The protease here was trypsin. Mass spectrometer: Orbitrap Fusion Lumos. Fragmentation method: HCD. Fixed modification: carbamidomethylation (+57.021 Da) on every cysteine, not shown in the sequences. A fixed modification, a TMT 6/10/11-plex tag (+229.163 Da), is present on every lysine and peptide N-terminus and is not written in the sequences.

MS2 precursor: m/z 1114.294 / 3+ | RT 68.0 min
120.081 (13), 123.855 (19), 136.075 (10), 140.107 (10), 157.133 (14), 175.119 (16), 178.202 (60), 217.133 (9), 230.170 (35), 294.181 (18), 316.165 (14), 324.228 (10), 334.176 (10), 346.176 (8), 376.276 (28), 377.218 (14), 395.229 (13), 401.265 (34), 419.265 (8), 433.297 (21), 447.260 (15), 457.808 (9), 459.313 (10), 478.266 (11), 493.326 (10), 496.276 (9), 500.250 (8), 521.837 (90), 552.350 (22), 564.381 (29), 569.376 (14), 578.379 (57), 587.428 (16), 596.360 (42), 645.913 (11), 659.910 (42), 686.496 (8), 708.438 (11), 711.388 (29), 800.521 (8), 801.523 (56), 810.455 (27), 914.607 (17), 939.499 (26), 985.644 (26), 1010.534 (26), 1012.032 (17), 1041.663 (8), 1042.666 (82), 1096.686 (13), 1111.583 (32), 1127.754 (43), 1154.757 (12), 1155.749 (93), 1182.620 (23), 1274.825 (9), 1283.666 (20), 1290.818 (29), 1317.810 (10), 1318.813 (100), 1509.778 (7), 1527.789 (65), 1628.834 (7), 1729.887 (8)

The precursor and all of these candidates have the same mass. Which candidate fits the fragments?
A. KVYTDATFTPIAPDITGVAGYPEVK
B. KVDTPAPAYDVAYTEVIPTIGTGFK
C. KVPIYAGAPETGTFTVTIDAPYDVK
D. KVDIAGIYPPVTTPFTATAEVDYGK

Candidate D.

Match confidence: very strong, 99%
Peak annotations:
120.081	F immonium
136.075	Y immonium
230.170	whole tag
294.181	PPV internal
334.176	GIY internal
346.176	TPF internal
376.276	y(1)
395.229	PPVT internal
401.265	b(3)++
433.297	y(2)
457.808	b(4)++
493.326	b(5)++
496.276	PPVTT internal
521.837	b(6)++
569.376	b(7)-H2O++
578.379	b(7)++
587.428	b(1)
596.360	y(3)
659.910	b(8)++
686.496	b(2)
708.438	b(9)++
711.388	y(4)
801.523	b(3)
810.455	y(5)
914.607	b(4)
939.499	y(6)
985.644	b(5)
1010.534	y(7)
1012.032	y(17)++
1042.666	b(6)
1111.583	y(8)
1127.754	a(7)
1155.749	b(7)
1182.620	y(9)
1283.666	y(10)
1290.818	a(8)
1318.813	b(8)
1509.778	y(12)-H2O
1527.789	y(12)
1628.834	y(13)
1729.887	y(14)